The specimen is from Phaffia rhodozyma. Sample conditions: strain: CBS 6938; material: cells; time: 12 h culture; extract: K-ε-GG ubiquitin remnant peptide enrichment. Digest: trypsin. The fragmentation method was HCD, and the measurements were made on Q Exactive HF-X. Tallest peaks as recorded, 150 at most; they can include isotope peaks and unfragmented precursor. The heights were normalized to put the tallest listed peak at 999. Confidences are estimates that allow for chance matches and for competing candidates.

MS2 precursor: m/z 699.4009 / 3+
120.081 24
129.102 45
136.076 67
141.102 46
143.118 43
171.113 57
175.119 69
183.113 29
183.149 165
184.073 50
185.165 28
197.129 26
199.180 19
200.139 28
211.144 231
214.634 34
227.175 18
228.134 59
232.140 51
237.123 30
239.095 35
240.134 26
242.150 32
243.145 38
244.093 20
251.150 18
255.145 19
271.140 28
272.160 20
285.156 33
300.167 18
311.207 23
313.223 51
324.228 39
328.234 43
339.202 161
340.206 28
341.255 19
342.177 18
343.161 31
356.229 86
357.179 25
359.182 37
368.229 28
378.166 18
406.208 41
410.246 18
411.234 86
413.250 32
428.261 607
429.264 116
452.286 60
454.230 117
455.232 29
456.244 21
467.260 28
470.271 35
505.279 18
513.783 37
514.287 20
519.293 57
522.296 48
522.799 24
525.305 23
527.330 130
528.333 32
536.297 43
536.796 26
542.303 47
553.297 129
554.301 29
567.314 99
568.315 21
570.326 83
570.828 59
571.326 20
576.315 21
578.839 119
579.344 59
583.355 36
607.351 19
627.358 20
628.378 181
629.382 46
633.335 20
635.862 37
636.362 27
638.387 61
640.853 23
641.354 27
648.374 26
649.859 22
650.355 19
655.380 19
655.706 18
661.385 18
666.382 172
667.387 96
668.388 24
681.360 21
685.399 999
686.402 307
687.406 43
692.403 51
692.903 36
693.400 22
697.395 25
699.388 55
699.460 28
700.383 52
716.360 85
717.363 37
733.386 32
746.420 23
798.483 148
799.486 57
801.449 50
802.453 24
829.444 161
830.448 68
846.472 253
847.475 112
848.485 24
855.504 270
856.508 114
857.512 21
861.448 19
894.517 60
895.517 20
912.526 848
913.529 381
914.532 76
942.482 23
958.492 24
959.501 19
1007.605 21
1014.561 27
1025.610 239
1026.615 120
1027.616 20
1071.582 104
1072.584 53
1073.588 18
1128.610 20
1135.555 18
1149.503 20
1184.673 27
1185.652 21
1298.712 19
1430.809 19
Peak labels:
175.119	y1
232.140	y2
428.261	y4
214.634	y4 2+
527.330	y5
628.378	y6
685.399	y7
798.483	y8
855.504	y9
912.526	y10
1025.610	y11
1430.809	y13
211.144	b2
324.228	b3
452.286	b4
567.314	b5
666.382	b6
829.444	b7
1071.582	b8
536.297	b8 2+
1184.673	b9
1298.712	b11
649.859	b11 2+
411.234	y4-NH3
894.517	y10-H2O
1007.605	y11-H2O
648.374	b6-H2O
640.853	b11-H2O 2+
697.395	b12-H2O 2+
183.149	a2
638.387	a6
801.449	a7
143.118	int. IG-CO
171.113	int. IG
197.129	int. VP
228.134	int. IGG
242.150	int. LQ
244.093	int. QD
272.160	int. IGT
285.156	int. GGIG
328.234	int. K[+114.0429]I-CO
339.202	int. PLQ
343.161	int. QDV
356.229	int. K[+114.0429]I
357.179	int. LQD
378.166	int. DVY
406.208	int. YK[+114.0429]
413.250	int. K[+114.0429]IG
454.230	int. PLQD
456.244	int. LQDV
470.271	int. K[+114.0429]IGG
505.279	int. VYK[+114.0429]
519.293	int. YK[+114.0429]I
553.297	int. PLQDV
576.315	int. YK[+114.0429]IG
716.360	int. PLQDVY
136.076	Imm-Y
340.206	int. PLQ M+1
429.264	y4 M+1
455.232	int. PLQD M+1
528.333	y5 M+1
536.796	b8 2+ M+1
554.301	int. PLQDV M+1
568.315	b5 M+1
629.382	y6 M+1
641.354	b11-H2O 2+ M+1
650.355	b11 2+ M+1
667.387	b6 M+1
668.388	b6 M+2
686.402	y7 M+1
687.406	y7 M+2
717.363	int. PLQDVY M+1
799.486	y8 M+1
802.453	a7 M+1
830.448	b7 M+1
856.508	y9 M+1
857.512	y9 M+2
895.517	y10-H2O M+1
913.529	y10 M+1
914.532	y10 M+2
1026.615	y11 M+1
1027.616	y11 M+2
1072.584	b8 M+1
1073.588	b8 M+2
Match: LPLQDVYK[+114.0429]IGGIGTVPVGR
Probability: 99%
Competing matches: n/a
PTMs: a diglycine remnant of ubiquitin on K8 | Molecular formula: C95H158N26O27 | Calculated monoisotopic mass: 2095.1790 Da | Error: +0.9 ppm | Intensity explained: 78% | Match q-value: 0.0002 | Precursor neutral mass: 2095.181 Da | Order not fixed by the main ion series: L1-P2, P16-V17